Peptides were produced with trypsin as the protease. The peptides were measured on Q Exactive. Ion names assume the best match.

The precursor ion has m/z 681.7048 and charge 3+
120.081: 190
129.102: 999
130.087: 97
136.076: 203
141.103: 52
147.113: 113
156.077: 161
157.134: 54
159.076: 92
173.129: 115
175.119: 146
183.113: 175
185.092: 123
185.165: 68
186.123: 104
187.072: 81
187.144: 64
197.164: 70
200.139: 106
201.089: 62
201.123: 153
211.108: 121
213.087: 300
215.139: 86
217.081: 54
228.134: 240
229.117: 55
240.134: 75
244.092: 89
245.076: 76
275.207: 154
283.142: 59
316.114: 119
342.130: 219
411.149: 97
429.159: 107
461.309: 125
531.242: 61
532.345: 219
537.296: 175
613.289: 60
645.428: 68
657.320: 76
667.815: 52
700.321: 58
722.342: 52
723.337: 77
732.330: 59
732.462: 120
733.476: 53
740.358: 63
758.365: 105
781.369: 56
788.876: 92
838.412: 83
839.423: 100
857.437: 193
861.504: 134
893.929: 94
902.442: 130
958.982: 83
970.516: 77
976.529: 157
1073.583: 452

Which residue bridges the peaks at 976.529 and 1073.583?
Peak-to-peak difference 97.054; matches proline (P), residue mass 97.053.

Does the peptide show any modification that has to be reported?
Negative.

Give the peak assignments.
129.102: y1-H2O; 1073.583: y10; 228.134: b2; 342.130: internal-PDE; 532.345: y5; 857.437: b8; 537.296: y10++; 976.529: y9; 275.207: y2; 861.504: y8; 461.309: y4; 211.108: b2-NH3; 732.462: y7; 147.113: y1; 429.159: internal-PDES; 200.139: a2; 758.365: b7; 839.423: b8-H2O; 130.087: y1-NH3; 970.516: b9; 657.320: b6; 645.428: y6; 740.358: b7-H2O

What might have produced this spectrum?
LNEDGKTVIPDESIASVKK
Chance of being right: 99%

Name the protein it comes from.
Isocitrate dehydrogenase [NAD] subunit 2, mitochondrial (AA0117_g10202, A0A177DJJ9, Alternaria alternata), residues 92 to 110.

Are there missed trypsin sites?
The enzyme failed to cut after K6 and K18, giving a count of 2.

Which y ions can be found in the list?
y1, y2, y4, y5, y6, y7, y8, y9 and y10.